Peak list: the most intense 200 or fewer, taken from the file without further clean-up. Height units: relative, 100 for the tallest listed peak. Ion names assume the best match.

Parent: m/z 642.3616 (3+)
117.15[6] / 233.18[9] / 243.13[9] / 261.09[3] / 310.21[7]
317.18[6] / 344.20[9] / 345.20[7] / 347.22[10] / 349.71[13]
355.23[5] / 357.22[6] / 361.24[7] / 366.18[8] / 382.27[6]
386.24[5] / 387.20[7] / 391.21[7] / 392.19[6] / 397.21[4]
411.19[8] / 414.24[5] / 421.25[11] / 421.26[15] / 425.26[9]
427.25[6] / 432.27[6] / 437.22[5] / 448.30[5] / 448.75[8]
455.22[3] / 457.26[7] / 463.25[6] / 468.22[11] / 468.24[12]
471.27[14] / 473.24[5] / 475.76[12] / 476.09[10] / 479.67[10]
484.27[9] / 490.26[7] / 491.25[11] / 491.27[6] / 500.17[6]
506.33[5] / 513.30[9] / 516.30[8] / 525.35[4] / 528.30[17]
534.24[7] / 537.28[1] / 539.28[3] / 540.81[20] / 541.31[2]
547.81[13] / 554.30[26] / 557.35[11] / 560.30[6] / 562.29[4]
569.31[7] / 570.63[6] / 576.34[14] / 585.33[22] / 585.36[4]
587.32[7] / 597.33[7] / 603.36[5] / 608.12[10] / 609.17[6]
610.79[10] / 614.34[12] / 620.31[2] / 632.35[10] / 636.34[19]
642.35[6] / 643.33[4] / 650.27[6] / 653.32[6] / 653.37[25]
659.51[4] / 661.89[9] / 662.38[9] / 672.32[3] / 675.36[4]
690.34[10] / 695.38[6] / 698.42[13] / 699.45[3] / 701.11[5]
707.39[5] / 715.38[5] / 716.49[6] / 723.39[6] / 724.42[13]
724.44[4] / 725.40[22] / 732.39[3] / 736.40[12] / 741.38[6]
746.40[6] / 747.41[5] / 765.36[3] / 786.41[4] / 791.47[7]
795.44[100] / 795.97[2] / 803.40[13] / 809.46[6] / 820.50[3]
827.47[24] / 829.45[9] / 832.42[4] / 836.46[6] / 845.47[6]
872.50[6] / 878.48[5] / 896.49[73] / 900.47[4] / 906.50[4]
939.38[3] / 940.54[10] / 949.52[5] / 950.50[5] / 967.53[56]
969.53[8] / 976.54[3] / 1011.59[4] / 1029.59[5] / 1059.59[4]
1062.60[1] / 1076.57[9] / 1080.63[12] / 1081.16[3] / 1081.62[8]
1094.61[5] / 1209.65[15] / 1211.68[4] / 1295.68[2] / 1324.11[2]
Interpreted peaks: {"425.26": "y3", "554.30": "y4", "653.37": "y5", "724.42": "y6", "795.44": "y7", "896.49": "y8", "448.75": "y8^2", "967.53": "y9", "484.27": "y9^2", "1080.63": "y10", "540.81": "y10^2", "1209.65": "y11", "661.89": "y12^2", "355.23": "b3", "603.36": "b5", "845.47": "b7", "1029.59": "b9", "537.28": "y4-NH3", "636.34": "y5-NH3", "707.39": "y6-NH3", "878.48": "y8-H2O", "949.52": "y9-H2O", "950.50": "y9-NH3", "475.76": "y9-NH3^2", "1062.60": "y10-H2O", "585.33": "b5-H2O", "698.42": "b6-H2O", "827.47": "b7-H2O", "940.54": "b8-H2O", "1011.59": "b9-H2O", "243.13": "int IE", "366.18": "int VEH", "427.25": "int IEIA", "437.22": "int AVEH", "491.25": "int TFIE", "541.31": "y10^2 iso1", "1081.62": "y10 iso1"}
Likeliest peptide: QILTFIEIATAAVEHIR
Estimated probability: 0.99
Modifications: none; Molecular formula: C88H145N23O25; Theoretical neutral mass: 1924.0782 Da; Precursor mass error: -7.9 ppm; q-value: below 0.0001

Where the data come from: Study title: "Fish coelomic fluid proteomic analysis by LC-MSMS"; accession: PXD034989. The enzyme used for digestion was trypsin. Instrument: timsTOF Pro.